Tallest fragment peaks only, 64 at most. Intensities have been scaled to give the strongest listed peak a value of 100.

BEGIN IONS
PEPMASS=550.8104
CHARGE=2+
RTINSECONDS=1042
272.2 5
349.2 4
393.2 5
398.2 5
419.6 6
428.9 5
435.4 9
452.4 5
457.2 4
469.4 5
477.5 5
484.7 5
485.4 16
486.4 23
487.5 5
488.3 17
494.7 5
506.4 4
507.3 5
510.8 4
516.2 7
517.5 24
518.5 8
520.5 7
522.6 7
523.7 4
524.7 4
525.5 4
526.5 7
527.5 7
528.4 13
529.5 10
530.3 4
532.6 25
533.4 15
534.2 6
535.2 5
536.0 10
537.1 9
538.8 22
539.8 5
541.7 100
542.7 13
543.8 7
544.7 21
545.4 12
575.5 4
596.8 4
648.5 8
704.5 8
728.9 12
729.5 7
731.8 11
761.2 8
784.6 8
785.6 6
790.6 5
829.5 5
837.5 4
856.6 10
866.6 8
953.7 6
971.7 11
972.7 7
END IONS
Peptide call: ENQLKMLPK
Confidence: fair, 65%
Lower-ranked matches: KDAHSTLLSK as its M+1 isotope, speculative, 15%; another sequence or form, speculative, 20%
Measured neutral mass: 1099.606 Da
Fragment assignments under the best match:
485.4  b4+
486.4  y8++
488.3  y4+
541.7  precursor-H2O++
729.5  y6+
971.7  y8+
972.7  y8+ isotope

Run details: Sample organism: Mus musculus. Peptides were generated by digestion with trypsin. Run on Orbitrap Fusion Lumos, fragmented with CID. MS2 resolution: low (0.5 m/z tolerance).